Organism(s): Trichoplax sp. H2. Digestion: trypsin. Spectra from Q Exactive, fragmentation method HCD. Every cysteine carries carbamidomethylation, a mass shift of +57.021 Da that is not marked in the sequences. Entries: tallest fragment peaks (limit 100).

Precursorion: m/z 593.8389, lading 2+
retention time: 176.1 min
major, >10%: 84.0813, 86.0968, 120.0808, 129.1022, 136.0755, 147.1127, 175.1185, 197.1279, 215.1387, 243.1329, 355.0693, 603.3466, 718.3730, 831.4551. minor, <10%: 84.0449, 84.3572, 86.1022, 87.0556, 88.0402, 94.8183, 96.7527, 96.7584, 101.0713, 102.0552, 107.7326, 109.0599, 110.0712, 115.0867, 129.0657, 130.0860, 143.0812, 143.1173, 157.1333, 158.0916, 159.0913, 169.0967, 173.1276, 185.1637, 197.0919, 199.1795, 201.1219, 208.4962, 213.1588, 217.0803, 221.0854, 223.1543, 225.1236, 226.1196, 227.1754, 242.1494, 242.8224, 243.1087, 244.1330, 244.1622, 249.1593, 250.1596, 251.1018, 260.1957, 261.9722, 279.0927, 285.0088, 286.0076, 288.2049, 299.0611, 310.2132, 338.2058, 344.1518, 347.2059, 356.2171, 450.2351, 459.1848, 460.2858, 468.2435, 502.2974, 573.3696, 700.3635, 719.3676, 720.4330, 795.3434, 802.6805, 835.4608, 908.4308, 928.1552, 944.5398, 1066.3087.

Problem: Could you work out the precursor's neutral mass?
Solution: A neutral mass of 1185.663 Da follows from (m/z − 1.00728) × 2.

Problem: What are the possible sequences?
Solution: ELLLDTNQIK 0.99

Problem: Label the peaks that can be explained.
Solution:
84.0449 → Imm-E-H2O
84.0813 → Imm-K-NH3
86.0968 → Imm-L/I
87.0556 → Imm-N
88.0402 → Imm-D
101.0713 → Imm-Q
102.0552 → a1+
129.1022 → y1-H2O+
130.0860 → y1-NH3+
147.1127 → y1+
199.1795 → int LL-CO
215.1387 → a2+
217.0803 → int DT
225.1236 → b2-H2O+
227.1754 → int LL
242.1494 → int QI
243.1087 → int NQ
243.1329 → b2+
260.1957 → y2+
338.2058 → b3-H2O+
356.2171 → b3+
459.1848 → int DTNQ
502.2974 → y4+
603.3466 → y5+
700.3635 → y6-H2O+
718.3730 → y6+
831.4551 → y7+
944.5398 → y8+

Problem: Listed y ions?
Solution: y1, y2, y4, y5, y6, y7 and y8.